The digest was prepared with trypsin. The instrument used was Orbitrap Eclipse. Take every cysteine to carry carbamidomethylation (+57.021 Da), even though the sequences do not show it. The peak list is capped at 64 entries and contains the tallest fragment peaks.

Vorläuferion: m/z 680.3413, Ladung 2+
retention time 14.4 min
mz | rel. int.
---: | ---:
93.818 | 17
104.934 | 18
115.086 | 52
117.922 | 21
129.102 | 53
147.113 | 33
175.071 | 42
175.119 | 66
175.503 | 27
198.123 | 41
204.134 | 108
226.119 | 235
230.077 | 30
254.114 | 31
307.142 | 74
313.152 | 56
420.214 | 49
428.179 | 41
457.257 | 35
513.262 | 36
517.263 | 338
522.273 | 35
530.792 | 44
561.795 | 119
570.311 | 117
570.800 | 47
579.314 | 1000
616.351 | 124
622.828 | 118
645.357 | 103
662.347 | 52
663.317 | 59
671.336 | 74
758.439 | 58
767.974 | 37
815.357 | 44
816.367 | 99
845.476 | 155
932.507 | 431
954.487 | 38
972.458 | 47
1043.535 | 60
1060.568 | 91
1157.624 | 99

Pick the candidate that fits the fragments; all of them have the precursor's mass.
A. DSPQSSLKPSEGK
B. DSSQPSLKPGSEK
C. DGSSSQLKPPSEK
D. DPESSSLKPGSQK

Chosen: A (DSPQSSLKPSEGK). How many b and y ions does each candidate match? 14 for A, 9 for B, 2 for C and 2 for D.

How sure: 99%
Ions assigned:
| m/z | ion |
|---|---|
| 129.102 | y1-18 |
| 147.113 | y1 |
| 175.071 | a2 |
| 198.123 | int. PQ-28 |
| 204.134 | y2 |
| 226.119 | int. PQ |
| 313.152 | int. SPQ |
| 420.214 | y4 |
| 428.179 | b4 |
| 517.263 | y5 |
| 522.273 | y10-17(2+) |
| 530.792 | y10(2+) |
| 570.311 | y11-18(2+) |
| 570.800 | y11-17(2+) |
| 579.314 | y11(2+) |
| 622.828 | y12(2+) |
| 645.357 | y6 |
| 671.336 | precursor-18(2+) |
| 758.439 | y7 |
| 845.476 | y8 |
| 932.507 | y9 |
| 1043.535 | y10-17 |
| 1060.568 | y10 |
| 1157.624 | y11 |